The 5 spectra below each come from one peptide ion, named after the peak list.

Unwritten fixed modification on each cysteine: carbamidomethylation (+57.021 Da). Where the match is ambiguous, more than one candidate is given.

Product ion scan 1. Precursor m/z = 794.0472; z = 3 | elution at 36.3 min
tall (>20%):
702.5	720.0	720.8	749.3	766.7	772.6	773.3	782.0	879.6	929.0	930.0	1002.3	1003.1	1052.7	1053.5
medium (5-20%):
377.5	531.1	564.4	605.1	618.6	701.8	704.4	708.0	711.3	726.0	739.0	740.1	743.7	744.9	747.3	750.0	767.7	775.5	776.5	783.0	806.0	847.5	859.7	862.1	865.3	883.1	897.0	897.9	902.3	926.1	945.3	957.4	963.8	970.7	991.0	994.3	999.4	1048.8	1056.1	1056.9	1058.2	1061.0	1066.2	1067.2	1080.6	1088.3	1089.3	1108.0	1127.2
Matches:
* FGATM[Oxidation]VM[Oxidation]IGSLLAGHDESPGETK: confident
PTMs: oxidation on M5 and oxidation on M7; Explained intensity: 33%; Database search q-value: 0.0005
Matched peaks:
531.1 y5
564.4 y11++
618.6 b12-H2O++ or y6
702.5 y20+++
747.3 y7
749.3 y15++
806.0 y16++
865.3 b8-H2O
879.6 y17++
929.0 y18++
999.4 y9
1002.3 y19++ or b20++
1052.7 y20++
1058.2 b21-H2O++
1067.2 b21++

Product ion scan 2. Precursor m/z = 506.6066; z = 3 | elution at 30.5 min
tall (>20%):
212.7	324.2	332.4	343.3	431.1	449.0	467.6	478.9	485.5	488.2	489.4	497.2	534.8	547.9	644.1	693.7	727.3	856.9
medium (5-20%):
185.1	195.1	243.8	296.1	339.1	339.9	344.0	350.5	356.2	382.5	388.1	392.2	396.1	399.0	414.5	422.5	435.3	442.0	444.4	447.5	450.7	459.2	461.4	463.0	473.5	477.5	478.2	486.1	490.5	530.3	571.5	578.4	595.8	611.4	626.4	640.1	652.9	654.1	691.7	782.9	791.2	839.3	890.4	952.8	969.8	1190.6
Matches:
* IVINMGVGDAVSNTK: fairly confident
PTMs: none; Explained intensity: 27%; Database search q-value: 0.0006
Matched peaks:
344.0 y3-H2O
396.1 y8++
449.0 y4
485.5 b10++
534.8 b11++
547.9 y5
578.4 b12++
644.1 y13-H2O++
727.3 b7
791.2 y8
890.4 y9

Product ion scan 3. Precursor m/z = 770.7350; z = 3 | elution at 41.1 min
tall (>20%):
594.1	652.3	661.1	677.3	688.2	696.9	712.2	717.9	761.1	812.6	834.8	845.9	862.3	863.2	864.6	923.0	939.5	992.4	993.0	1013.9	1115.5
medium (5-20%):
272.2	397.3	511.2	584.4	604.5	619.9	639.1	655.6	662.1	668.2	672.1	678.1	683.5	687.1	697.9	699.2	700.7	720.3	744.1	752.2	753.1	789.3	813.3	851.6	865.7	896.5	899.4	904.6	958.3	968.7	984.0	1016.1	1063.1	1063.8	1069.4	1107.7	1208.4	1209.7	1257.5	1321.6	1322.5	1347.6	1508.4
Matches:
* ASPAPPVGPALGQAQVNIMGFCK: fairly confident
PTMs: only the fixed ones; Explained intensity: 21%; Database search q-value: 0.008
Matched peaks:
511.2 y4
584.4 y10++
672.1 b15++
677.3 b8
834.8 b18++
845.9 y16++
958.3 b11
992.4 y19++

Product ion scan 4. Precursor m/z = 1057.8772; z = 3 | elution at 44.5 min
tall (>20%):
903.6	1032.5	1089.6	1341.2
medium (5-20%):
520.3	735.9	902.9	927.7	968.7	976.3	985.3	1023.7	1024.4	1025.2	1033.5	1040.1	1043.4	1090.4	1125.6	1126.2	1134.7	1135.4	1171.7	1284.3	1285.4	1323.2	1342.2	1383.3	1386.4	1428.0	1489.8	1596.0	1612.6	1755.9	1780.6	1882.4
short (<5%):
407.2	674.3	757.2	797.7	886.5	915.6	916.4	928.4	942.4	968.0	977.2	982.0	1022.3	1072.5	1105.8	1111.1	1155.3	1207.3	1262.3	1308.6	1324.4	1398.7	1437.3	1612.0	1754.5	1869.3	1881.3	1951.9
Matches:
* NLATGSNVEVGEAVGTIAAQSIGEPGTQLTMR: fairly confident
PTMs: none; Explained intensity: 50%; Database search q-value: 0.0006
Matched peaks:
407.2 y3
520.3 y4
757.2 b8
903.6 y8
985.3 b10 or b21++
1032.5 y9
1033.5 y9 M+1
1072.5 y10-NH3
1089.6 y10
1090.4 y10 M+1
1126.2 b24-H2O++
1135.4 b24++
1171.7 b12
1383.3 b29++
1398.7 b15
1437.3 y29++
1612.6 b17
1755.9 y17-H2O
1951.9 b21-H2O

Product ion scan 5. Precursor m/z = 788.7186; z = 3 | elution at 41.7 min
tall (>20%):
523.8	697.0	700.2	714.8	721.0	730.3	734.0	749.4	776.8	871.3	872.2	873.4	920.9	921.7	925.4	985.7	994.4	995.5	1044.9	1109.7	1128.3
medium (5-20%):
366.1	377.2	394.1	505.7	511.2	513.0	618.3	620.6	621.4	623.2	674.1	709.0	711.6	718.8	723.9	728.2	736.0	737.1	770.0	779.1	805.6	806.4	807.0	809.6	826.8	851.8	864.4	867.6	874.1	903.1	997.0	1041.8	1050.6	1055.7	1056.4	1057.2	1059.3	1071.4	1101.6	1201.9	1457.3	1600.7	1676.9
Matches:
* FGATM[Oxidation]VMIGSLLAGHDESPGETK: confident
PTMs: oxidation on M5; Explained intensity: 37%; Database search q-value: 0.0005
Matched peaks:
377.2 y3 or b4
618.3 y6
620.6 y12++
623.2 b6
697.0 y20+++
721.0 y14++ or y21+++
730.3 y7-NH3
749.4 y15++
806.4 y16++
809.6 b16++
867.6 b8
871.3 y17++
874.1 b17++
920.9 y18++
985.7 b20-H2O++ or y19-H2O++
994.4 b20++ or y19++
1044.9 y20++
1056.4 y10
1059.3 b21++
1109.7 b22++

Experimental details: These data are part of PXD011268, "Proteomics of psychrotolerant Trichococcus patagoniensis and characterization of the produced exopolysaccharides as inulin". Species of origin: Trichococcus patagoniensis. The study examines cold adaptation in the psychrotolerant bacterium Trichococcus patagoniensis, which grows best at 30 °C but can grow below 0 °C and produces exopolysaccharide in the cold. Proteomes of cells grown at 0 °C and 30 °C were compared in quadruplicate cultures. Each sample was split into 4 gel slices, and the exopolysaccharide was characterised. Cells lysed by French press; 40 µg protein run briefly on SDS gel, Coomassie stained, reduced and carbamidomethylated, cut into 4 slices, in-gel trypsin digestion; nanoLC–LTQ-Orbitrap XL MS/MS. Protease: trypsin. Ion dissociation was performed by CID. The fragment scans are low resolution (about ±0.5 m/z).